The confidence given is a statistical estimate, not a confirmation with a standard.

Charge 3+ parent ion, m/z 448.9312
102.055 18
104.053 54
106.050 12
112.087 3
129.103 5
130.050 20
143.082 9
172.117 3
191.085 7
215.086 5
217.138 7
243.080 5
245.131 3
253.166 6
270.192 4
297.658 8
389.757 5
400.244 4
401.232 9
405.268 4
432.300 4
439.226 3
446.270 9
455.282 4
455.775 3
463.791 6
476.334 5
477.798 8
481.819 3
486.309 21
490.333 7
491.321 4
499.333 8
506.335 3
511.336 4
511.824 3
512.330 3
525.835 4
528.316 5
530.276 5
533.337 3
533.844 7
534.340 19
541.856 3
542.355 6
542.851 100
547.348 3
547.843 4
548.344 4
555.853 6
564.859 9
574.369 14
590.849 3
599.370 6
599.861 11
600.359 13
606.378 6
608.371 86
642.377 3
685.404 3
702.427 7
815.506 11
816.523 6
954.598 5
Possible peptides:
1) (ac)-SMLRLQKRLAS (99%)
PTMs: acetylation on the N-terminus
Monoisotopic mass: 1343.7707 Da
Taxon: Homo sapiens
Order not fixed by the main ion series: L9-A10
Labelled peaks:
102.055 18 a1
104.053 54 imm(M)
106.050 12 y1
112.087 3 imm(R-NH3)
129.103 5 none
130.050 20 b1
143.082 9 none
172.117 3 none
191.085 7 none
215.086 5 none
217.138 7 internal-ML-CO
243.080 5 b2-H2O
245.131 3 internal-ML
253.166 6 none
270.192 4 internal-LR
297.658 8 none
389.757 5 none
400.244 4 none
401.232 9 internal-MLR
405.268 4 none
432.300 4 none
439.226 3 none
446.270 9 y4
455.282 4 none
455.775 3 none
463.791 6 none
476.334 5 none
477.798 8 y8-NH3(2+)
481.819 3 none
486.309 21 y8(2+)
490.333 7 none
491.321 4 none
499.333 8 none
506.335 3 none
511.336 4 internal-LRLQ
511.824 3 none
512.330 3 none
525.835 4 none
528.316 5 b8(2+)
530.276 5 b4
533.337 3 none
533.844 7 y9-H2O(2+)
534.340 19 y9-NH3(2+)
541.856 3 none
542.355 6 none
542.851 100 y9(2+)
547.348 3 none
547.843 4 none
548.344 4 none
555.853 6 none
564.859 9 none
574.369 14 y5
590.849 3 none
599.370 6 y10-H2O(2+)
599.861 11 y10-NH3(2+)
600.359 13 y10-NH3(2+) isotope
606.378 6 none
608.371 86 y10(2+)
642.377 3 none
685.404 3 y6-NH3
702.427 7 y6
815.506 11 y7
816.523 6 none
954.598 5 none

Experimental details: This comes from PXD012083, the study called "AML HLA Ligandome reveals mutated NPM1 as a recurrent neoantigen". Organism of origin: Homo sapiens. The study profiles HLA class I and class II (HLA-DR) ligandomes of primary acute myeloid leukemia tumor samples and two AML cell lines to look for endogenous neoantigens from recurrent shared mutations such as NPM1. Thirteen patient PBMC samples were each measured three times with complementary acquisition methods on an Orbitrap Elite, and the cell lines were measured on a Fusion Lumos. Sample details: material: peripheral blood mononuclear cells; clinical group: acute myeloid leukemia; extract: HLA-bound peptides (immunoprecipitation). Was there a digestion step? No, the peptides were measured without protease treatment. Fragmentation method: HCD.